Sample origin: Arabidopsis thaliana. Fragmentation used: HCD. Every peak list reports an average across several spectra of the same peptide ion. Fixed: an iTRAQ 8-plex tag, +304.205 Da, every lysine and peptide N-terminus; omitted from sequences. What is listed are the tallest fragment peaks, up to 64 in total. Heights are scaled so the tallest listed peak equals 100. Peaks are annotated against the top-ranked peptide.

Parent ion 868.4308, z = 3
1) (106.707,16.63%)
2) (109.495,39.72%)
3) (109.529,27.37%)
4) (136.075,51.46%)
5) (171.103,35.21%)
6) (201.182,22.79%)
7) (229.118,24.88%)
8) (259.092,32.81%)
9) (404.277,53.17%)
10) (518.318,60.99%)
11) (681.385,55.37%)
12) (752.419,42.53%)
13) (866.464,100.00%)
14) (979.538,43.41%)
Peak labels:
b1	404.28
b2	518.32
b3	681.39
b4	752.42
b5	866.46
b6	979.54
LD internal	229.12
EE internal	259.09
Imm-Y	136.08
Top hit: VNYANISTNNYALDEVEEVAA [strong]
Formula: C106[13C]7H175N28[15N]O41
Calculated monoisotopic mass: 2602.2705 Da
Bonds covered: 6 of 20
Protein match: Photosystem I reaction center subunit IV A, chloroplastic (PSAE1, Q9S831)